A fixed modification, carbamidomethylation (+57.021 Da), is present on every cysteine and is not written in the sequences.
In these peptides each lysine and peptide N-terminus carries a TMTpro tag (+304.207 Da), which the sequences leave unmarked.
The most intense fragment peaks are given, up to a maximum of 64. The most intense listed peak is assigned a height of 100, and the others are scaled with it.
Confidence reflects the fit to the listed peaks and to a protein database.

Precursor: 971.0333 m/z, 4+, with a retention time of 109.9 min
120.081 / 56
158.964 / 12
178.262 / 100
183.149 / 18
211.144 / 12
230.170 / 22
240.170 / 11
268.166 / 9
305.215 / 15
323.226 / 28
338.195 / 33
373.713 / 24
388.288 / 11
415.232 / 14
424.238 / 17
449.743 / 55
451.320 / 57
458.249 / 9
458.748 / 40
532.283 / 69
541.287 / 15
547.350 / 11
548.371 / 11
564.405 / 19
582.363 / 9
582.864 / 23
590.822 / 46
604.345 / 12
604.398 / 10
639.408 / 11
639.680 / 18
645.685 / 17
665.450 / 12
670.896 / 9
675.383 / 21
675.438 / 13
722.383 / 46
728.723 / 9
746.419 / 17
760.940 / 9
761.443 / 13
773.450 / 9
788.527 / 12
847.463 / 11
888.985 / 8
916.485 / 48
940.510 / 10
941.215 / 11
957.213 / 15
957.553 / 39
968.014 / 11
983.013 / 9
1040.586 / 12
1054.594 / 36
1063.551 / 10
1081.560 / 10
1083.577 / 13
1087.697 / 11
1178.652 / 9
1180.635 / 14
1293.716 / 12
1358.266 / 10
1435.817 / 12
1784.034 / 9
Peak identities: {"120.081": "immonium F", "305.215": "tag ion", "451.320": "y1+", "564.405": "y2+", "604.345": "b3+", "665.450": "y3+", "675.383": "b4+", "675.438": "internal KEL", "746.419": "b5+", "773.450": "internal PNKE", "847.463": "b6+", "916.485": "b7-H2O+", "1054.594": "y13++", "1063.551": "b8-H2O+", "1081.560": "b8+", "1178.652": "y15++", "1180.635": "b9+", "1293.716": "b10+"}
Candidates:
1) PAMAATSFVLMTTFPNKELADENQTLK, highly likely
Mods: only the fixed ones | Chemical formula: C155[13C]21H285N35[15N]6O51S2 | Monoisotopic mass: 3880.0936 Da | Precursor mass error: +2.7 ppm | Matched intensity: 29% | Backbone bonds with an ion: 12 of 26 | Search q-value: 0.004 | Source protein: NSFL1 cofactor p47 (Nsfl1c, Q9CZ44) | Protein's organism: Mus musculus | Neutral mass: 3880.104 Da | Order taken from the database: P1-M3, S7-F8, M11-T12, T13-F14, P15-Q24

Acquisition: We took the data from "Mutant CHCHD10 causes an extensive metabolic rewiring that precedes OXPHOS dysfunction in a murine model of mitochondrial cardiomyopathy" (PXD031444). Taxonomy: Mus musculus. Experimental condition: material: heart. Enzyme: trypsin. Instrument = Orbitrap Fusion Lumos; fragmentation = HCD.